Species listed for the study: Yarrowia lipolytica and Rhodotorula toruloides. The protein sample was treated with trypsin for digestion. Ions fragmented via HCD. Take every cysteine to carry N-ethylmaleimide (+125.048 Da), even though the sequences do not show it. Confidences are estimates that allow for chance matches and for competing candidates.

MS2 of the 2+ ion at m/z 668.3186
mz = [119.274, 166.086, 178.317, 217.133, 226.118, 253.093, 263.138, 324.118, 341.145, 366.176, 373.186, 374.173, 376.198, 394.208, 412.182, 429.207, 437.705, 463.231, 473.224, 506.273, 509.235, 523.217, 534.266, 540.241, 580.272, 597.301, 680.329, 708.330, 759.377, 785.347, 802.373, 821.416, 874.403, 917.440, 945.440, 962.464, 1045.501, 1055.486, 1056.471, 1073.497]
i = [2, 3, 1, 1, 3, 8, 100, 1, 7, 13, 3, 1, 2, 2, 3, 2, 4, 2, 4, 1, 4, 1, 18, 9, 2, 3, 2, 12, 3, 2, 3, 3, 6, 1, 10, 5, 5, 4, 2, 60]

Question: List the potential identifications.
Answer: DHLPAPQDAQPF, probability 0.99

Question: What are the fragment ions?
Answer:
m/z 166.086: y1
m/z 226.118: internal-PQ
m/z 253.093: b2
m/z 263.138: y2
m/z 341.145: internal-PQD
m/z 366.176: b3
m/z 373.186: y3-18
m/z 374.173: y3-17
m/z 394.208: internal-PAPQ
m/z 412.182: internal-APQD
m/z 437.705: b8^2
m/z 463.231: b4
m/z 473.224: b9^2
m/z 506.273: a5
m/z 509.235: internal-PAPQD
m/z 534.266: b5
m/z 540.241: internal-PQDAQ
m/z 580.272: internal-PAPQDA
m/z 759.377: b7
m/z 785.347: y7-17
m/z 802.373: y7
m/z 874.403: b8
m/z 917.440: a9
m/z 945.440: b9
m/z 1045.501: a10
m/z 1055.486: b10-18
m/z 1056.471: b10-17
m/z 1073.497: b10